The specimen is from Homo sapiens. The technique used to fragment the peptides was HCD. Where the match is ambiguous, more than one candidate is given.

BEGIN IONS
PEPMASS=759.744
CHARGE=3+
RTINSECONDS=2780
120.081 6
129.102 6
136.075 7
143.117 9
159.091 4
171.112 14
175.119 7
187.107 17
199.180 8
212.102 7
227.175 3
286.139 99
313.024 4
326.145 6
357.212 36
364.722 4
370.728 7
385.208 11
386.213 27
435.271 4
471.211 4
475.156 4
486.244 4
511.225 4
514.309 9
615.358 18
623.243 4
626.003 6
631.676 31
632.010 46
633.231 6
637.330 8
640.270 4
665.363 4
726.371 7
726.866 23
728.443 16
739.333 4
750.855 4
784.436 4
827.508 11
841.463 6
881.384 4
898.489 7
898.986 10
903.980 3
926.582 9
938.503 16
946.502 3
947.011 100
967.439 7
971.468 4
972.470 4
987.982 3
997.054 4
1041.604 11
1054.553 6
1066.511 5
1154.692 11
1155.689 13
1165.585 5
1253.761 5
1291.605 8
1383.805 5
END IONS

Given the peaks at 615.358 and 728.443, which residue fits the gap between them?
The spacing of 113.085 matches leucine or isoleucine (L/I), whose residue mass is 113.084.

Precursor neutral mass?
Result 2276.210 Da; calc: (m/z − 1.00728) × 3.

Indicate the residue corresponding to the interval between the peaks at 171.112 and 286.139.
The match is aspartate (D): gap 115.027, residue mass 115.027.

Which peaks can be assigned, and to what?
y17++ 947.011
b3 286.139
a4 357.212
y3 386.213
y5 615.358
y17-NH3++ 938.503
y6 728.443
b2 171.112
y10 iso1 1155.689
y7 827.508
y9 1041.604
b4 385.208
y10 1154.692
y16++ iso1 898.986
y8 926.582
y4 514.309
a2 143.117
y16++ 898.489
int(PN) 212.102
y1 175.119
y15++ 841.463
int(PNN) 326.145
y11 1253.761
int(PNNGQE) 640.270
int(PNNGQ) 511.225
y14++ 784.436
y6++ 364.722
b18++ 946.502

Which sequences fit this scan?
VADVPNNGQEVLDVVITKPNR
Est. probability: 0.99

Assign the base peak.
Ion: y17++. m/z: 947.011. Corresponds to the last 17 residues (PNNGQEVLDVVITKPNR), charge 2+.

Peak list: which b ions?
b2, b3, b4 and b18.

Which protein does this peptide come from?
Inositol 1,4,5-trisphosphate-gated calcium channel ITPR2 (ITPR2, Q14571), residues 483 to 503.